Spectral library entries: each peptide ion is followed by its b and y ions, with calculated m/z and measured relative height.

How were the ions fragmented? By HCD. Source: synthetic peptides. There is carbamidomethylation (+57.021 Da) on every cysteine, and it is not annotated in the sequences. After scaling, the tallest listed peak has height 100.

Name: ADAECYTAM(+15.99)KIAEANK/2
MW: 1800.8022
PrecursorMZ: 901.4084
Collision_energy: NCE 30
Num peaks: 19
147.113 10 y1
258.108 40 b3
261.156 60 y2
332.193 70 y3
387.151 40 b4
461.235 20 y4
532.273 60 y5
547.182 20 b5
628.321 20 y11++
645.357 30 y6
708.336 80 y12++
772.858 20 y13++
808.376 100 y14++
920.487 20 y8
991.524 40 y9
1092.572 70 y10
1255.635 40 y11
1270.544 40 b11
1415.666 20 y12

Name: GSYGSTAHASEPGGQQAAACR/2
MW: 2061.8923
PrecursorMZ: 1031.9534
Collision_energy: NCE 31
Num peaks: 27
175.119 5 y1
308.124 2 b3
335.150 3 y2
406.187 7 y3
477.224 5 y4
548.261 6 y5
676.320 5 y6
720.326 21 y14++
755.844 6 y15++
761.321 22 b8
804.378 9 y7
806.368 3 y16++
832.358 21 b9
849.884 3 y17++
861.400 3 y8
878.395 7 y18++
918.421 4 y9
919.390 9 b10
959.927 8 y19++
1015.474 100 y10
1048.433 28 b11
1144.516 15 y11
1231.548 50 y12
1302.586 47 y13
1439.644 25 y14
1510.682 6 y15
1611.729 2 y16

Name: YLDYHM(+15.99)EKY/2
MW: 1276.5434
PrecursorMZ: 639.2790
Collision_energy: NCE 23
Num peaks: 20
182.081 8 y1
277.155 49 b2
310.176 12 y2
392.182 40 b3
439.219 4 y3
443.692 9 y6++
484.695 1 b7++
501.205 51 y7++
548.742 79 b8++
555.245 4 b4
557.747 65 y8++
586.254 19 y4
692.304 12 b5
723.313 29 y5
839.339 8 b6
886.376 31 y6
968.382 20 b7
1001.403 100 y7
1096.477 6 b8
1114.487 10 y8

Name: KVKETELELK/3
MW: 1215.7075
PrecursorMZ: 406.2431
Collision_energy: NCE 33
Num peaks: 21
147.113 81 y1
228.171 21 b2
251.665 4 y4++
260.197 100 y2
356.266 6 b3
358.203 4 b6++
389.239 30 y3
414.745 2 b7++
485.308 4 b4
495.279 21 y8++
502.324 53 y4
535.808 4 b9++
544.814 8 y9++
586.356 4 b5
631.366 17 y5
715.398 9 b6
732.414 13 y6
828.483 6 b7
861.456 23 y7
957.525 6 b8
989.551 4 y8

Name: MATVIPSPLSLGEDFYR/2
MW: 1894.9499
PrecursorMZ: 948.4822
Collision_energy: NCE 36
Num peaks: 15
175.119 11 y1
203.085 18 b2
304.133 31 b3
403.201 5 b4
485.251 32 y3
598.801 5 y10++
600.278 6 y4
786.342 9 y6
899.426 5 y7
986.458 13 y8
1099.542 6 y9
1196.595 11 y10
1283.627 7 y11
1380.679 100 y12
1493.763 6 y13